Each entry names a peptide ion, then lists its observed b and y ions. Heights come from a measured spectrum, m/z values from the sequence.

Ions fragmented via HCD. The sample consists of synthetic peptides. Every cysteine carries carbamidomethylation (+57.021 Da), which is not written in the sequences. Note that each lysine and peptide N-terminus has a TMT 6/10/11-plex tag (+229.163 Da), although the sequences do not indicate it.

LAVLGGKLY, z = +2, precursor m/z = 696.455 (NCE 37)
343.254	100	b1
414.291	80	b2
513.360	82	b3
549.376	35	b7^2
605.918	19	b8^2
626.444	30	b4
683.465	13	b5
709.445	18	y4
740.487	9	b6
766.466	57	y5
879.550	51	y6
978.619	29	y7
1049.656	55	y8

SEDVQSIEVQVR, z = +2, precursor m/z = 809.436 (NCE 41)
175.119	54	y1
274.187	9	y2
317.202	17	b1
402.246	9	y3
446.245	18	b2
501.314	42	y4
561.272	100	b3
630.357	10	y5
660.340	34	b4
743.441	7	y6
788.399	32	b5
830.473	14	y7
875.431	37	b6
958.532	13	y8
988.515	11	b7
1057.600	44	y9
1117.557	26	b8
1172.627	12	y10
1216.626	6	b9
1301.670	7	y11
1344.684	2	b10

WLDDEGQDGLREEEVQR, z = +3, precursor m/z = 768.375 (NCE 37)
175.119	44	y1
303.178	6	y2
402.246	21	y3
416.250	22	b1
473.241	2	y7^2
529.334	13	b2
529.783	1	y8^2
531.289	13	y4
558.294	100	y9^2
615.807	3	y10^2
644.361	28	b3
660.331	13	y5
679.837	2	y11^2
708.347	18	y12^2
757.875	3	b11^2
759.387	38	b4
772.869	32	y13^2
789.374	17	y6
830.382	22	y14^2
886.918	6	b13^2
887.896	7	y15^2
888.430	17	b5
944.438	9	y16^2
945.452	10	b6
951.439	20	b14^2
1000.974	4	b15^2
1065.003	9	b16^2
1073.510	21	b7
1115.580	5	y9
1188.537	16	b8
1245.558	3	b9
1358.643	2	b10

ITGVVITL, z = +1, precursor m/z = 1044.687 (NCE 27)
343.254	19	b1
444.302	16	b2
501.323	11	b3
600.392	66	b4
699.460	100	b5
702.440	3	y7
812.544	100	b6
913.592	45	b7

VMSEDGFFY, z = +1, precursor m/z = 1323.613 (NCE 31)
329.150	2	y2
329.239	43	b1
460.279	34	b2
547.311	20	b3
676.354	22	b4
791.381	100	b5
848.402	48	b6
995.471	63	b7
1142.539	28	b8

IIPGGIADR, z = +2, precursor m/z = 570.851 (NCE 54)
175.119	100	y1
290.146	6	y2
343.254	99	b1
361.183	6	y3
456.338	48	b2
474.267	2	y4
531.289	4	y5
553.391	1	b3
588.310	7	y6
610.413	8	b4
667.434	14	b5
685.363	15	y7
798.447	3	y8

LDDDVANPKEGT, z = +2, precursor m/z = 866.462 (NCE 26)
343.254	19	b1
458.281	33	b2
573.308	72	b3
688.335	80	b4
713.901	44	b9^2
760.440	83	y5
778.422	100	b10^2
787.404	30	b5
806.933	47	b11^2
858.441	64	b6
874.483	31	y6
945.520	37	y7
972.484	66	b7
1044.589	68	y8
1159.616	72	y9
1274.643	42	y10
1389.670	27	y11

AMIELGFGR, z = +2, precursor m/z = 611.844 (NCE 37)
175.119	38	y1
232.140	7	y2
301.207	40	b1
379.209	5	y3
432.248	49	b2
436.230	13	y4
545.332	35	b3
549.314	57	y5
674.374	100	b4
678.357	16	y6
787.459	29	b5
791.441	23	y7
844.480	68	b6
922.482	41	y8
991.548	13	b7
1048.570	18	b8

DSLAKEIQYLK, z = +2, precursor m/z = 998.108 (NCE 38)
345.197	60	b1
376.276	100	y1
432.229	13	b2
489.360	14	y2
545.313	18	b3
551.829	10	b6^2
608.371	7	b7^2
616.350	12	b4
652.423	10	y3
672.400	22	b8^2
725.955	6	y8^2
780.482	8	y4
826.013	15	y10^2
893.566	9	y5
973.608	9	b5
1102.651	24	b6
1215.735	9	b7
1343.793	10	b8

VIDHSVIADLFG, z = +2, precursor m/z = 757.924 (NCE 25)
223.108	3	y2
440.758	10	b6^2
497.300	12	b7^2
532.819	10	b8^2
590.332	100	b9^2
646.874	46	b10^2
720.408	15	b11^2
781.441	1	b5
880.509	4	b6
993.593	4	b7
1064.630	2	b8
1179.657	2	b9

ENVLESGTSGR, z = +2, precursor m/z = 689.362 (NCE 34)
175.119	40	y1
232.140	8	y2
319.172	11	y3
359.213	77	b1
420.220	7	y4
473.256	50	b2
477.242	14	y5
564.274	100	y6
572.324	79	b3
685.408	75	b4
693.316	31	y7
806.400	50	y8
814.451	81	b5
901.483	21	b6
905.469	21	y9
958.504	17	b7
1019.512	52	y10
1059.552	16	b8
1146.584	8	b9
1203.605	18	b10

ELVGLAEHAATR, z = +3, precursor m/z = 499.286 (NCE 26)
175.119	11	y1
276.167	6	y2
278.154	95	y5^2
342.675	28	y6^2
347.204	36	y3
359.213	4	b1
378.193	43	y7^2
418.241	94	y4
434.735	11	y8^2
463.246	16	y9^2
472.297	22	b2
512.780	4	y10^2
539.808	59	b8^2
555.300	85	y5
569.322	3	y11^2
571.365	19	b3
575.327	24	b9^2
610.845	13	b10^2
628.387	100	b4
661.369	5	b11^2
684.342	47	y6
741.471	73	b5
755.379	44	y7
812.508	47	b6
868.464	5	y8
925.485	9	y9
941.551	70	b7

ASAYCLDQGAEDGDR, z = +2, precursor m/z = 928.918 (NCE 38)
175.119	63	y1
290.146	2	y2
301.207	29	b1
347.167	100	y3
388.239	31	b2
459.276	34	b3
462.194	17	y4
591.237	3	y5
622.340	24	b4
662.274	4	y6
719.295	9	y7
782.370	21	b5
847.354	37	y8
895.455	7	b6
962.381	6	y9
1010.481	29	b7
1075.465	4	y10
1138.540	4	b8
1195.562	3	b9
1235.496	5	y11
1266.599	2	b10
1395.641	2	b11
1398.559	3	y12
1469.596	3	y13
1510.668	3	b12
1556.628	4	y14
1682.717	2	b14